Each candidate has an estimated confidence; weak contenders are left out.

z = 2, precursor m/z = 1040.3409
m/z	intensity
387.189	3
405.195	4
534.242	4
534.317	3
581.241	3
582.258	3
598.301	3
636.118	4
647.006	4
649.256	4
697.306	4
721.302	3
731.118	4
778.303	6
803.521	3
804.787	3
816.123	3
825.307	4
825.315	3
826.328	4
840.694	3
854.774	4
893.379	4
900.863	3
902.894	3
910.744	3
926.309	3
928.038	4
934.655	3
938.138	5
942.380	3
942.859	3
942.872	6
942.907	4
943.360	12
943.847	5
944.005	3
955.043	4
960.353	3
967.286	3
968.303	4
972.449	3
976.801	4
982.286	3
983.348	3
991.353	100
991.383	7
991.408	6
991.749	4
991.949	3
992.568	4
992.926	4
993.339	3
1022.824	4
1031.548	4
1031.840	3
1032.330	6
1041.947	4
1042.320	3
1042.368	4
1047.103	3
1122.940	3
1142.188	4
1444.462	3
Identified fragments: y3-H2O+ (387.189), y3+ (405.195), y4+ (534.242), b4+ (581.241), b5-H3PO4+ (598.301), y5+ (649.256), y6+ (778.303), b6+ (825.315), b14++ (967.286), precursor-H3PO4++ (991.353), precursor-NH3++ (1031.840)
Sequence: KRS[+79.9663]EDES[+79.9663]ET[+79.9663]EDEEEK - likely, 80%
Precursor neutral mass: 2078.667 Da

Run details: The sample analysed here came from Homo sapiens. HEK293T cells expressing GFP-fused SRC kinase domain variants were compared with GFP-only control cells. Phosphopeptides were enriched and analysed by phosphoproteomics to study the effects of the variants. Experimental condition: strain: HEK293T; material: cell lysate; extract: TiO2 phosphopeptide enrichment. Enzymatic digestion was performed using trypsin.